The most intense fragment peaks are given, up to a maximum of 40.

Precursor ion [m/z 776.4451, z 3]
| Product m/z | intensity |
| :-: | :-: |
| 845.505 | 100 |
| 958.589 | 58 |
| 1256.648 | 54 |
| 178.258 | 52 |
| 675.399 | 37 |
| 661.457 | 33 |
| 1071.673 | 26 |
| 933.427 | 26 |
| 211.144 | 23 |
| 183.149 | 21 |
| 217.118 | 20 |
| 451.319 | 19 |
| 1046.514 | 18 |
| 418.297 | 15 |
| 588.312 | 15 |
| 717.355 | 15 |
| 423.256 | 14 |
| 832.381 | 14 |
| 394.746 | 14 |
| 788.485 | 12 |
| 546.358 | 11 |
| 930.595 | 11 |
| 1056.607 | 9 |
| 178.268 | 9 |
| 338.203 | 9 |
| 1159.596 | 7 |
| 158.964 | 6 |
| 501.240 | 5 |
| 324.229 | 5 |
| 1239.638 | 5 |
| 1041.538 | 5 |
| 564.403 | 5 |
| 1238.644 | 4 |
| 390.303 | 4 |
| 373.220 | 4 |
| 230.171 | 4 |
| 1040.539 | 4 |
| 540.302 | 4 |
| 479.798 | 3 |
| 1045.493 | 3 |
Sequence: (tmtpro)-LQELGLLPLLTDEGSARPT
Posterior probability: 99%
Precursor mass error: +2.8 ppm | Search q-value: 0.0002 | Taxon: Mus musculus | Measured neutral mass: 2326.313 Da
Explained peaks: internal LP-CO 183.149; internal LP 211.144; y(2) 217.118; internal LLP 324.229; y(3) 373.220; a(1) 390.303; b(1) 418.297; internal PLLTD 540.302; b(2) 546.358; y(6) 588.312; b(3) 675.399; y(7) 717.355; b(4) 788.485; y(8) 832.381; b(5) 845.505; a(6) 930.595; y(9) 933.427; b(6) 958.589; y(10) 1046.514; b(7) 1071.673; y(11) 1159.596; y(12)-H2O 1238.644; y(12)-H2O 13C 1239.638; y(12) 1256.648

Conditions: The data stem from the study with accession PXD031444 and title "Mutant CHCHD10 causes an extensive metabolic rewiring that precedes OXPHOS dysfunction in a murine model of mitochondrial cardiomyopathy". The sample was taken from Mus musculus. Sample conditions: material: heart. The digesting enzyme was trypsin. Fragment spectra were generated by HCD and measured on Orbitrap Fusion Lumos.